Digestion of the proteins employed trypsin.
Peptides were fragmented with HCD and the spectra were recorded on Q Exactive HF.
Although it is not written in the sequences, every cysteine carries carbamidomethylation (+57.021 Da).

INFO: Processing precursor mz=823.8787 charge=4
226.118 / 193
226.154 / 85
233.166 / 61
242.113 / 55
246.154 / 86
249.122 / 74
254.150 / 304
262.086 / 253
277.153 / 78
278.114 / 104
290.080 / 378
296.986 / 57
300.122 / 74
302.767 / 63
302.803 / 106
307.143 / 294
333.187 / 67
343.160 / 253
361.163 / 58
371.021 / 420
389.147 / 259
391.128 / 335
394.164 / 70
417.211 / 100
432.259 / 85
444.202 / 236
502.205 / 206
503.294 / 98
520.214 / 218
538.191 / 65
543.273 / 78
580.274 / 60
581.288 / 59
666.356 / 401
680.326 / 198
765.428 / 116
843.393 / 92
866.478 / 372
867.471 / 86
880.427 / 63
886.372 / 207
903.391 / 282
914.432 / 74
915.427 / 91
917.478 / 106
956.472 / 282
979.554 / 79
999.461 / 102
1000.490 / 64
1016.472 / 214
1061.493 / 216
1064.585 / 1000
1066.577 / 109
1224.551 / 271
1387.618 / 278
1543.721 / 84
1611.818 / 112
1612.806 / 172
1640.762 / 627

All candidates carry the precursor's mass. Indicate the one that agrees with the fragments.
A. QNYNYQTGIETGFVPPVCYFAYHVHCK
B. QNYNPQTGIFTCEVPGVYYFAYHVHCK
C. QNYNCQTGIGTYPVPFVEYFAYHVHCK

QNYNPQTGIFTCEVPGVYYFAYHVHCK, candidate B. Compare the matched b and y ions: 9 for A, 14 for B and 9 for C.

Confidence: 99%
Labelled peaks: internal-VPG at 254.150, y2 at 307.143, b3-NH3 at 389.147, internal-TCE at 391.128, internal-PGVY at 417.211, y3 at 444.202, b4-H2O at 502.205, b4 at 520.214, y4 at 543.273, internal-PGVYY at 580.274, y5 at 680.326, y6 at 843.393, b8-NH3 at 886.372, b8 at 903.391, y7 at 914.432, b9-NH3 at 999.461, b9 at 1016.472, y8 at 1061.493, y9 at 1224.551, y10 at 1387.618, y12 at 1543.721, y13 at 1640.762